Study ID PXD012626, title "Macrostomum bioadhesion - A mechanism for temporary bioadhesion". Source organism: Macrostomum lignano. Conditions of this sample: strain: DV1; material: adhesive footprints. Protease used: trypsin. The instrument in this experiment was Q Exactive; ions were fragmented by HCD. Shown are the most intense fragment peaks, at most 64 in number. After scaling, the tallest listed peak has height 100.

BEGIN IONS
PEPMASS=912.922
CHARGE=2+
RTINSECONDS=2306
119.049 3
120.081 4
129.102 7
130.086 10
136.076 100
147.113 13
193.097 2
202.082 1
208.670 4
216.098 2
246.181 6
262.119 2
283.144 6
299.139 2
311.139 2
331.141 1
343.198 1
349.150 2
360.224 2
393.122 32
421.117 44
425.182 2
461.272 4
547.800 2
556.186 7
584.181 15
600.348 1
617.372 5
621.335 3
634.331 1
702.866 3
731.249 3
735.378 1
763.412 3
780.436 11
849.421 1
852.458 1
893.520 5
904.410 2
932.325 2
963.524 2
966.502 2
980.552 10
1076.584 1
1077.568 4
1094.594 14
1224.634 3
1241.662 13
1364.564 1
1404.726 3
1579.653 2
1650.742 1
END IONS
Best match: C(+39.99)GGYYFNSIYRTNVK (confidence 70%) / something unlisted (confidence 30%)
Fragment annotation: 120.081 = F immonium, 129.102 = y1-H2O, 130.086 = y1-NH3, 136.076 = Y immonium, 147.113 = y1, 202.082 = NS internal, 216.098 = TN internal, 246.181 = y2, 262.119 = FN internal, 283.144 = YF-CO internal, 311.139 = YF internal, 331.141 = FNS-H2O internal, 343.198 = y3-NH3, 349.150 = FNS internal, 360.224 = y3, 393.122 = a4, 421.117 = b4, 425.182 = YFN internal, 461.272 = y4, 547.800 = y9++, 556.186 = a5, 584.181 = b5, 600.348 = y5-NH3, 617.372 = y5, 621.335 = y10++, 702.866 = y11++, 731.249 = b6, 763.412 = y6-NH3, 780.436 = y6, 893.520 = y7, 904.410 = precursor-NH3++, 932.325 = b8, 963.524 = y8-NH3, 980.552 = y8, 1076.584 = y9-H2O, 1077.568 = y9-NH3, 1094.594 = y9, 1224.634 = y10-NH3, 1241.662 = y10, 1364.564 = b11, 1404.726 = y11, 1579.653 = b13